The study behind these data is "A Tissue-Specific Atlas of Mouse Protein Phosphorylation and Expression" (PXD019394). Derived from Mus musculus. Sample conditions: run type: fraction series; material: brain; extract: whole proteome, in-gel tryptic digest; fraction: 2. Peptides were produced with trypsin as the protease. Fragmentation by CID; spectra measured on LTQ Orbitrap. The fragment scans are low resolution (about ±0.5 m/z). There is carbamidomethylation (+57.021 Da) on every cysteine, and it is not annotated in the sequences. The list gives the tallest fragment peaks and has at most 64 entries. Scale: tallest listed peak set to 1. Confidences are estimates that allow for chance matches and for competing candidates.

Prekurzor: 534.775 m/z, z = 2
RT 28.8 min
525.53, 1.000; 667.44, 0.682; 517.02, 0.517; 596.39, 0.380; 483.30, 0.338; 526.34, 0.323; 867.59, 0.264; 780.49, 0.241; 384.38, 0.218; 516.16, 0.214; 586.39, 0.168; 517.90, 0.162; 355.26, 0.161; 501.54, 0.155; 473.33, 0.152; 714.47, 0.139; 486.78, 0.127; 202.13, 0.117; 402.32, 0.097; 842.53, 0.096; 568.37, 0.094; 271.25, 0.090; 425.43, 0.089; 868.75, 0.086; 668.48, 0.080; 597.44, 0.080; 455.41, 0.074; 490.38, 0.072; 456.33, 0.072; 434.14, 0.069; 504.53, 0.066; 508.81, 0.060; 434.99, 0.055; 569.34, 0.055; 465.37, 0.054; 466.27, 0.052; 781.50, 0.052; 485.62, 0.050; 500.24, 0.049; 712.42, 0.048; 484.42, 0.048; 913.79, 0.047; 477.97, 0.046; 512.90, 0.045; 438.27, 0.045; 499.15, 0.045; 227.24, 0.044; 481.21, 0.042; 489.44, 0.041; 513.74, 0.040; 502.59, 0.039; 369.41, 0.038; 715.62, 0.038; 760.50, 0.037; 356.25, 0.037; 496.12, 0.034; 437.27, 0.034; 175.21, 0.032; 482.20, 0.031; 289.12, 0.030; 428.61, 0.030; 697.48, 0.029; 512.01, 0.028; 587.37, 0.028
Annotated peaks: y2 +AH at 227.24 | y3 +Q at 355.26 | y4 +Q at 483.30 | y5 +L at 596.39 | y6 +A at 667.44 | y7 +L at 780.49 | y8 +S at 867.59 | b2 +NS at 202.13 | b3 +S at 289.12 | b4 +L at 402.32 | b5 +A at 473.33 | b6 +L at 586.39 | b7 +Q at 714.47 | b8 +Q at 842.53 | y4-H2O at 465.37 | y8-H2O++ at 425.43 | b3-H2O at 271.25 | b4-H2O at 384.38 | b6-H2O at 568.37 | b7-NH3 at 697.48 | precursor-H2O++ at 525.53 | y3 isotope at 356.25 | y4 isotope at 484.42 | b6 isotope at 587.37 | y5 isotope at 597.44 | y6 isotope at 668.48 | b7 isotope at 715.62 | y7 isotope at 781.50 | y8 isotope at 868.75
Assignment: NSSLALQQAH - confident, 99%
Modifications: none | Cleavages seen: 7 of 9 | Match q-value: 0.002 | Taxon: Mus musculus